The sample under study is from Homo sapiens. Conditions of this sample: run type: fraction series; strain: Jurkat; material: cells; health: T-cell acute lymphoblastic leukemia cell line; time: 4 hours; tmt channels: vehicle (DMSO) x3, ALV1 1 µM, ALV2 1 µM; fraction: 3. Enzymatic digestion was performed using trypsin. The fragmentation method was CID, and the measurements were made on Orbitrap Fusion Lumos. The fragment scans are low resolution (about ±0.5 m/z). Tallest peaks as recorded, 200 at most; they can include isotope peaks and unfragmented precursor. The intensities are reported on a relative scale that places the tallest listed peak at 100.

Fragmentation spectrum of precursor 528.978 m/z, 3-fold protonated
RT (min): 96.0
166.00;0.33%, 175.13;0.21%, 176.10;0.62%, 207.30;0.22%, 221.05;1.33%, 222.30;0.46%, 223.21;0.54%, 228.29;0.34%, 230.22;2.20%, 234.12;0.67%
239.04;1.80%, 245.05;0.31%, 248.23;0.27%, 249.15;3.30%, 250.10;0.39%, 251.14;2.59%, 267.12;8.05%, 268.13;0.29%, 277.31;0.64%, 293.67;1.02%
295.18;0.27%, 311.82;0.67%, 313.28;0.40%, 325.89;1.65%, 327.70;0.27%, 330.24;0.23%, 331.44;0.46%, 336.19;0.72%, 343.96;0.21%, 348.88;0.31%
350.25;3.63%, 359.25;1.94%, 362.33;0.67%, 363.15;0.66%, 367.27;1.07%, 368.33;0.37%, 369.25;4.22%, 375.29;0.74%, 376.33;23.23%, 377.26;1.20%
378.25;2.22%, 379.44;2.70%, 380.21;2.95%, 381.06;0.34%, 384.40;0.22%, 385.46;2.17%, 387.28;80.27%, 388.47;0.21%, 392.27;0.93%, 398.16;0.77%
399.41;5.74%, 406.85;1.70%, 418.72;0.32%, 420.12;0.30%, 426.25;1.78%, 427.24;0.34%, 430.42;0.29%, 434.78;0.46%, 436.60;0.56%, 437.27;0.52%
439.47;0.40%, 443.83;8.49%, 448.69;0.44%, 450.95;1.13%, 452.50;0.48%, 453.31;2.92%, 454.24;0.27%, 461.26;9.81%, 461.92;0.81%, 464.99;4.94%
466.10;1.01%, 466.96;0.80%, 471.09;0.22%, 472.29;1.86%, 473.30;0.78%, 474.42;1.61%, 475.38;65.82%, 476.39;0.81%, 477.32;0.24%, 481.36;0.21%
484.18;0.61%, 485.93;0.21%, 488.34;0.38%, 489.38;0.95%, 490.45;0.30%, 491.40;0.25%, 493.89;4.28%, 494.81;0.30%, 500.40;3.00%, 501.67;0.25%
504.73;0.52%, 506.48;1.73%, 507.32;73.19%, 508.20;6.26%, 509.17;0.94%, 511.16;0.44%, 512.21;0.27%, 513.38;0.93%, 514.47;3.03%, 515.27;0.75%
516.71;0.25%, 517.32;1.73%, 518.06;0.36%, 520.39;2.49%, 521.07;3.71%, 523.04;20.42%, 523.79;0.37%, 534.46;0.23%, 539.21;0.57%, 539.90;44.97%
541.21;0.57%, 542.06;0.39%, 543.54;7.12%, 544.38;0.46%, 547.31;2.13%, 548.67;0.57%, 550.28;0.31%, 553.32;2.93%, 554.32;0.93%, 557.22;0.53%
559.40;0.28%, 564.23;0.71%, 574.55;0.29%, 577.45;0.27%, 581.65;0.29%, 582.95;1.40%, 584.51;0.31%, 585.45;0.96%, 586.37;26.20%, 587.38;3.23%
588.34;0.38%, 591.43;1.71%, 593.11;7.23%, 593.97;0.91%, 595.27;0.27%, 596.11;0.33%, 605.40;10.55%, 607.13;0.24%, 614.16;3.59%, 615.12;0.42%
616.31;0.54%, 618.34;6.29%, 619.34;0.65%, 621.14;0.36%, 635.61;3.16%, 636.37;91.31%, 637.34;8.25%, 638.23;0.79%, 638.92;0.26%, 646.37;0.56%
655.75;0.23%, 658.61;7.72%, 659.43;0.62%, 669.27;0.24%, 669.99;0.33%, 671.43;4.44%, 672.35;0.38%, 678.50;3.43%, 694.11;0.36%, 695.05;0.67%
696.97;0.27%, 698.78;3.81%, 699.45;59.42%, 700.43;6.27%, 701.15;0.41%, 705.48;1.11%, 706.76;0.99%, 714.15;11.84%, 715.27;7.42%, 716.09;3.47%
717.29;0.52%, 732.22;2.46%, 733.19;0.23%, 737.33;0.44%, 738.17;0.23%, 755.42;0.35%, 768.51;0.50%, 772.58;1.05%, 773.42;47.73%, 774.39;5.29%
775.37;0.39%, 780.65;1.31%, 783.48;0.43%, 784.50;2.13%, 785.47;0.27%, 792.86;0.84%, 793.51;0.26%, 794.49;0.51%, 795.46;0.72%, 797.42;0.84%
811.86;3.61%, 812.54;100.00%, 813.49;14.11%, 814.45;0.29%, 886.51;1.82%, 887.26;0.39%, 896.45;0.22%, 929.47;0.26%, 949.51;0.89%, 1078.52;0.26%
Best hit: [+229.1629]-ELNILHEMK[+229.1629]
Estimated confidence: 99%
Elemental formula: C65[13C]8H123N15[15N]2O19S; Bonds covered: 6 of 8; Source protein: Integrin alpha-4 (ITGA4, P13612); Taxon: Homo sapiens; Measured neutral mass: 1583.912 Da
Assigned peaks: 350.25 [b4^2]; 376.33 [y1]; 377.26 [y1 M+1]; 378.25 [y4-18^2]; 387.28 [y4^2]; 443.83 [y5^2]; 475.38 [b6^2]; 500.40 [y6^2]; 507.32 [y2]; 508.20 [y2 M+1]; 523.04 [prec-18^3]; 539.90 [b7^2]; 586.37 [b3]; 587.38 [b3 M+1]; 618.34 [y3-18]; 619.34 [y3-18 M+1]; 636.37 [y3]; 637.34 [y3 M+1]; 699.45 [b4]; 700.43 [b4 M+1]; 773.42 [y4]; 774.39 [y4 M+1]; 812.54 [b5]; 813.49 [b5 M+1]